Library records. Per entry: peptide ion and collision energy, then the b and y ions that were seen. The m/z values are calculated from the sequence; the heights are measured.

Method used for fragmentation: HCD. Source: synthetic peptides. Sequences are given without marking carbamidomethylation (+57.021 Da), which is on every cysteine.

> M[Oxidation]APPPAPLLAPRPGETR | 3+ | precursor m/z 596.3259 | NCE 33
175.119 ... 11 "y1"
219.080 ... 10 "b2"
276.167 ... 15 "y2"
316.133 ... 5 "b3"
498.783 ... 2 "y9++"
559.283 ... 4 "y5"
603.851 ... 24 "y11++"
639.370 ... 8 "y12++"
687.896 ... 100 "y13++"
736.423 ... 76 "y14++"
784.949 ... 68 "y15++"
791.412 ... 3 "b8"
820.468 ... 4 "y16++"
883.474 ... 1 "y8"
1206.695 ... 2 "y11"
1374.785 ... 2 "y13"

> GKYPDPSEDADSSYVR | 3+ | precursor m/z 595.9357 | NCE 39
175.119 ... 73 "y1"
186.124 ... 38 "b2"
274.187 ... 24 "y2"
349.187 ... 35 "b3"
437.251 ... 25 "y3"
446.240 ... 5 "b4"
524.283 ... 35 "y4"
561.267 ... 19 "b5"
611.315 ... 100 "y5"
726.342 ... 74 "y6"
797.379 ... 40 "y7"
912.406 ... 26 "y8"
989.421 ... 5 "b9"
1041.448 ... 5 "y9"
1128.480 ... 5 "y10"

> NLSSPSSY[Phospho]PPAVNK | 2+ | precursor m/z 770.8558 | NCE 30
147.113 ... 9 "y1"
228.134 ... 77 "b2"
261.156 ... 13 "y2"
315.166 ... 7 "b3"
570.260 ... 96 "y10++"
613.776 ... 8 "y11++"
625.367 ... 100 "y6"
868.396 ... 8 "y7"
955.428 ... 14 "y8"
1042.460 ... 25 "y9"
1139.513 ... 92 "y10"
1226.545 ... 14 "y11"
1313.577 ... 39 "y12"

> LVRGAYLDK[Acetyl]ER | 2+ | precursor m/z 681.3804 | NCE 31
175.119 ... 34 "y1"
213.160 ... 11 "b2"
304.162 ... 2 "y2"
369.261 ... 20 "b3"
474.267 ... 85 "y3"
575.304 ... 15 "y9++"
589.294 ... 7 "y4"
624.838 ... 4 "y10++"
660.383 ... 19 "b6"
702.378 ... 4 "y5"
773.467 ... 15 "b7"
865.441 ... 16 "y6"
888.494 ... 100 "b8"
936.479 ... 8 "y7"
993.500 ... 55 "y8"
1058.599 ... 14 "b9"
1187.642 ... 26 "b10"

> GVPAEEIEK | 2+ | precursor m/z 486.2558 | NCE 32
147.113 ... 7 "y1"
157.097 ... 6 "b2"
276.155 ... 4 "y2"
389.239 ... 4 "y3"
408.211 ... 100 "y7++"
518.282 ... 4 "y4"
647.325 ... 16 "y5"
718.362 ... 31 "y6"
815.415 ... 23 "y7"

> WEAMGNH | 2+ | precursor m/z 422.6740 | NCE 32
156.077 ... 100 "y1"
270.120 ... 26 "y2"
316.129 ... 14 "b2"
327.141 ... 65 "y3"
458.182 ... 21 "y4"
529.219 ... 46 "y5"
658.261 ... 17 "y6"

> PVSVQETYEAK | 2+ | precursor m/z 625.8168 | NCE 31
147.113 ... 6 "y1"
197.128 ... 42 "b2"
218.150 ... 16 "y2"
284.160 ... 23 "b3"
347.193 ... 5 "y3"
383.229 ... 4 "b4"
510.256 ... 9 "y4"
511.287 ... 3 "b5"
577.290 ... 1 "y10++"
611.304 ... 12 "y5"
640.330 ... 3 "b6"
740.346 ... 14 "y6"
868.405 ... 25 "y7"
967.473 ... 16 "y8"
1033.484 ... 2 "b9"
1054.505 ... 100 "y9"
1153.573 ... 17 "y10"